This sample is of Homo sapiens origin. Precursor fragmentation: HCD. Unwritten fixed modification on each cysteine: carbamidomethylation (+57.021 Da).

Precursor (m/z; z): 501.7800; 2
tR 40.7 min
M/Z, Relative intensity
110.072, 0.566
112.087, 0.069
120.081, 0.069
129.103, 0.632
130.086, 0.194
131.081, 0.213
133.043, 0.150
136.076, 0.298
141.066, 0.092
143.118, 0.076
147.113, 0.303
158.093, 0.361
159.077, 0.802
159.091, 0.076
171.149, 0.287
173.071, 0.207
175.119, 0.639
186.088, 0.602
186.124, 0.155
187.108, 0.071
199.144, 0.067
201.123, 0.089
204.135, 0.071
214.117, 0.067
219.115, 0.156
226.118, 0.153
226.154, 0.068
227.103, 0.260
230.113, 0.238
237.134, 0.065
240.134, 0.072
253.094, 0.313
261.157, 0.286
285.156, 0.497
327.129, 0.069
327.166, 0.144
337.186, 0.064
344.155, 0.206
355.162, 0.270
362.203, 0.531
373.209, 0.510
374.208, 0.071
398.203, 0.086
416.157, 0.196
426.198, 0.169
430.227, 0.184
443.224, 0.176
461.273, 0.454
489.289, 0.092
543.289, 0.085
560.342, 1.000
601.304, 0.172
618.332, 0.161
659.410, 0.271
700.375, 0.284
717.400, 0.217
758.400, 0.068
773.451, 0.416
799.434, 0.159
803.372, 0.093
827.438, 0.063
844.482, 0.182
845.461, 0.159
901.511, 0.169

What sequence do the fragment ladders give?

Converting the precursor at m/z 501.7800 (2+) to neutral mass gives 1001.545 Da.

y ladder (C-terminus first), start = water + proton (19.018):
y1 147.113: +128.095 = K
y2 204.135: +57.022 = G
y3 261.157: +57.022 = G
y4 362.203: +101.046 = T
y5 461.273: +99.070 = V
y6 560.342: +99.069 = V
y7 659.410: +99.068 = V
y8 773.451: +114.041 = N
y 901.511: +128.060 = possibly Q, or A + G
Remaining mass between the last y ion and MH+: 101.04 = T

b series | from N-terminus | start H+ (1.007):
b2 159.077: +158.070 = possibly A + S, or G + T
b3 230.113: +71.036 = A
b4 344.155: +114.042 = N
b5 443.224: +99.069 = V
b 799.434: +356.210 = residues left unassigned
From the last b ion up to MH+ less water: 185.11 = possibly G + K

Joining the ladders at b 159.077 and y 901.511: 57.03 = G

Matched peptide: TGANVVVTGGK. Calculated mass: 1001.551 Da.

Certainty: good
Peak assignments: 147.113 -> y1; 204.135 -> y2; 261.157 -> y3; 362.203 -> y4; 461.273 -> y5; 560.342 -> y6; 659.410 -> y7; 773.451 -> y8; 901.511 -> y10; 159.077 -> b2; 230.113 -> b3; 344.155 -> b4; 443.224 -> b5; 799.434 -> b9; 129.103 -> y1-H2O; 130.086 -> y1-NH3; 186.124 -> y2-H2O; 187.108 -> y2-NH3; 141.066 -> b2-H2O; 327.129 -> b4-NH3; 426.198 -> b5-NH3; 131.081 -> a2; 158.093 -> AN-CO internal; 171.149 -> VV-CO internal; 186.088 -> AN internal; 199.144 -> VV internal; 201.123 -> VT internal; 214.117 -> NV internal; 285.156 -> ANV internal